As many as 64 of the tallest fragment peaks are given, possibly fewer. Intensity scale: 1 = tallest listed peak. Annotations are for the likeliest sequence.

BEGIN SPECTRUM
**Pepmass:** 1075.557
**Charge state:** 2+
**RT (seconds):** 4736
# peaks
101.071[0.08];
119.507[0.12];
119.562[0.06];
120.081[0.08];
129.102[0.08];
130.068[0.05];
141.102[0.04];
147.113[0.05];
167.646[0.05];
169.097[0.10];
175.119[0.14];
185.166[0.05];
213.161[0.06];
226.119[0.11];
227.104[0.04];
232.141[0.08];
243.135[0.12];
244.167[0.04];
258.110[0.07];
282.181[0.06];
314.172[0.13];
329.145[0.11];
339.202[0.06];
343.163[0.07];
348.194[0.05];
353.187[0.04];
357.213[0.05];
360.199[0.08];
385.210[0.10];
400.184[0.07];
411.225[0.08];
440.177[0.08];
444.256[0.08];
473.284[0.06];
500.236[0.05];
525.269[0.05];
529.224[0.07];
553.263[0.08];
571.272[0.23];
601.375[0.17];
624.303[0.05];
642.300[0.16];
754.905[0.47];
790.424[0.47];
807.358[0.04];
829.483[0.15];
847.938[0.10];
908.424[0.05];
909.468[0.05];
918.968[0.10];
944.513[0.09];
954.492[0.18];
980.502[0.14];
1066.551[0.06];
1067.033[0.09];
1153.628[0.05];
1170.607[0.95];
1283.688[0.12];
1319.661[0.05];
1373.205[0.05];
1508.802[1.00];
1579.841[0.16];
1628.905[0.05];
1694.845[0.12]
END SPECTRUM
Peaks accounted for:
175.119 → y1 +R
232.141 → y2 +G
360.199 → y3 +Q
473.284 → y4 +L
601.375 → y5 +K
829.483 → y7 +LD
944.513 → y8 +D
1170.607 → y10 +PE
1283.688 → y11 +L
1508.802 → y13 +PQ
754.905 → y13^2
1579.841 → y14 +A
790.424 → y14^2
1694.845 → y15 +D
847.938 → y15^2
918.968 → y17^2 +AA
954.492 → y18^2 +A
243.135 → b2 +LE
314.172 → b3 +A
385.210 → b4 +A
571.272 → b6 +AD
642.300 → b7 +A
980.502 → b10 +PQL
553.263 → b6-H2O
624.303 → b7-H2O
357.213 → a4
1066.551 → prec-H2O^2
1067.033 → prec-NH3^2
141.102 → internal-AP-CO
169.097 → internal-AP
226.119 → internal-PQ
227.104 → internal-PE
258.110 → internal-AAD
329.145 → internal-AAAD
339.202 → internal-PQL
343.163 → internal-EAAA
101.071 → imm(Q)
Peptide: LEAAADAPQLPEDLDKLQGR
Certainty: 99%
Intensity explained: 80%; Bonds covered: 15 of 19; Protein: Plastid lipid-associated protein/fibrillin conserved domain-containing protein (AXG93_4225s1550, A0A176WRV5); Position in protein: 118-137; Organism: Marchantia polymorpha

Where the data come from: Species: Marchantia polymorpha. Sample details: run type: fraction series; material: thallus with rhizoids; pooled conditions: Tak-1, Tak-2, Mpfer-1, Mpmri-1; extract: strong cation exchange fractionation; fraction: SCX fraction 6. Peptides were generated by digestion with trypsin. The instrument in this experiment was Q Exactive Plus; ions were fragmented by HCD.